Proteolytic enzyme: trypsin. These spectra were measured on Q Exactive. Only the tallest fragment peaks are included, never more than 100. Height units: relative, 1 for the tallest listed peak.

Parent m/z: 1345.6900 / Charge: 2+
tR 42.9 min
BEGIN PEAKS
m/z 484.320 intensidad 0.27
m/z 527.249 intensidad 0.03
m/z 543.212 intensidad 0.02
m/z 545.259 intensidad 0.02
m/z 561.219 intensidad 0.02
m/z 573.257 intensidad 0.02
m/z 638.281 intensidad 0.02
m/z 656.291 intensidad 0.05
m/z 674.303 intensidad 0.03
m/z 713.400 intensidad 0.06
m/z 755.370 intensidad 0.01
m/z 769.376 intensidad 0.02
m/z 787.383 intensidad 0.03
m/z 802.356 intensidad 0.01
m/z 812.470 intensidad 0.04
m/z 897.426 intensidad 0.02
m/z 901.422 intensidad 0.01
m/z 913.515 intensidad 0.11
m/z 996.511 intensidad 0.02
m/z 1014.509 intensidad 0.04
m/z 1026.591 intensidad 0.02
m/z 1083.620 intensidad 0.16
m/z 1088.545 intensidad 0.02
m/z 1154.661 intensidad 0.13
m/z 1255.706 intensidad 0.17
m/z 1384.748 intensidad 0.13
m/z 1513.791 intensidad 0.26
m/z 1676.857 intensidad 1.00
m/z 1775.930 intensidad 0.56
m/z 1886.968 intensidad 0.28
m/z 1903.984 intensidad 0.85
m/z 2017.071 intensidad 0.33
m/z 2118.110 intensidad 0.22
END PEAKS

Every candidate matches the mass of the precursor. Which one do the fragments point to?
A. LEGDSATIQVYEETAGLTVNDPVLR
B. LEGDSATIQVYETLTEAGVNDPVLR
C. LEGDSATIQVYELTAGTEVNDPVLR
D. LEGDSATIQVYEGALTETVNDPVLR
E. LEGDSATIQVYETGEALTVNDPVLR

A

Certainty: 99%
Assigned peaks:
y4: 484.320
y6: 713.400
y7: 812.470
y8: 913.515
y9: 1026.591
y10: 1083.620
y11: 1154.661
y12: 1255.706
y13: 1384.748
y14: 1513.791
y15: 1676.857
y16: 1775.930
y17: 1903.984
y18: 2017.071
y19: 2118.110
b6: 573.257
b7: 674.303
b8: 787.383
b10: 1014.509
y17-NH3: 1886.968
b7-H2O: 656.291
b8-H2O: 769.376
b9-H2O: 897.426
b10-H2O: 996.511
a6: 545.259